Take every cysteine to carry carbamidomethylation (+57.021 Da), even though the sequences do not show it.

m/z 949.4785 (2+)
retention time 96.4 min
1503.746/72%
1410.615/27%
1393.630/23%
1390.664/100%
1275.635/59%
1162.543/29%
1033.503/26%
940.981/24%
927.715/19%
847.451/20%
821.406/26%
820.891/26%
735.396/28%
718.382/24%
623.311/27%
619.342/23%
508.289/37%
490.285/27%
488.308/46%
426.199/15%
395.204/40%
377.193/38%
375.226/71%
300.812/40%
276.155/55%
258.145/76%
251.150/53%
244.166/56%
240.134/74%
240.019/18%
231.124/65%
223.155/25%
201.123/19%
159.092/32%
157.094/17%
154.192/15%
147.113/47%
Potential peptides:
1. EKHLDLENNWMLVEK (confident, 99%)
Modifications: none; Molecular formula: C84H132N22O26S; Source protein: Adenosine kinase (Adk, Q64640); Protein positions: 163-177; Species: Rattus norvegicus; Stretches of unproven order: E1-K2, N8-W10
Peak annotations:
| m/z | ion |
|---|---|
| 147.113 | y1 |
| 159.092 | W immonium |
| 223.155 | int(HL-CO) |
| 240.134 | b2-H2O |
| 251.150 | int(HL) |
| 258.145 | b2 |
| 276.155 | y2 |
| 375.226 | y3 |
| 377.193 | b3-H2O |
| 395.204 | b3 |
| 488.308 | y4 |
| 490.285 | b4-H2O |
| 508.289 | b4 |
| 619.342 | y5 |
| 623.311 | b5 |
| 718.382 | b6-H2O |
| 1033.503 | y8 |
| 1162.543 | y9 |
| 1275.635 | y10 |
| 1390.664 | y11 |
| 1393.630 | b11-NH3 |
| 1503.746 | y12 |

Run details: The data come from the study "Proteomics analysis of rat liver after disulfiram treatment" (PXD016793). The biological material was derived from Rattus norvegicus. Experimental condition: strain: Sprague-Dawley; material: liver; treatment: disulfiram; dose: 100 mg/kg body weight; medium: standard diet; time: 12 weeks. The peptides come from proteins digested with trypsin. For these measurements the instrument was Q Exactive and fragmentation was done by HCD.